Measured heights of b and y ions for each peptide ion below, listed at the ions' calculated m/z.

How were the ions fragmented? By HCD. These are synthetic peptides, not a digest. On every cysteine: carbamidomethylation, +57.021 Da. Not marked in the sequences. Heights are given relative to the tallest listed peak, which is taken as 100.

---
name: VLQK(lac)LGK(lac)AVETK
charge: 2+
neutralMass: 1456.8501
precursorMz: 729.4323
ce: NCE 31
mz: [147.11,213.16,248.16,341.22,356.22,374.22,377.20,456.28,459.27,476.27,491.80,541.33,547.31,559.33,605.86,623.36,654.42,747.42,804.45,911.56,917.53,982.59,1117.65,1245.70,1358.79]
RelativeIntensity: [50,41,27,38,24,29,34,4,37,17,1,21,28,11,4,6,8,6,100,1,55,3,24,1,3]
assignment: ["y1","b2","y2","b3","b6++","y6++","y3","b7++","y8++","y4","b8++","b4","y5","y9++","b10++","y10++","b5","y6","y7","b7","y8","b8","y9","y10","y11"]

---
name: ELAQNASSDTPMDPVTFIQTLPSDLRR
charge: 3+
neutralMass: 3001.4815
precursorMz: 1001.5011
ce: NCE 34
mz: [175.12,243.13,372.21,444.30,543.31,821.97,993.53,1044.05,1145.08,1188.60,1224.12,1281.14]
RelativeIntensity: [25,9,10,12,4,100,12,15,6,12,7,7]
assignment: ["y1","b2","y6++","y3","y9++","y14++","y17++","y18++","y20++","y21++","y22++","y23++"]

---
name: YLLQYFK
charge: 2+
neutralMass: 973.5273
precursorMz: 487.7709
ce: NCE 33
mz: [147.11,277.15,294.18,390.24,457.24,518.30,585.30,698.39,811.47]
RelativeIntensity: [35,25,40,3,50,4,25,100,37]
assignment: ["y1","b2","y2","b3","y3","b4","y4","y5","y6"]

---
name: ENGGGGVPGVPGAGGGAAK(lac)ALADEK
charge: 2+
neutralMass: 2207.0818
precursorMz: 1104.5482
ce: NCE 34
mz: [147.11,391.18,462.22,575.30,646.34,692.86,846.46,917.49,1159.60,1287.65,1384.71,1637.85]
RelativeIntensity: [8,13,17,18,24,11,12,17,20,17,100,32]
assignment: ["y1","y3","y4","y5","y6","y15++","y7","y8","y12","y14","y15","y18"]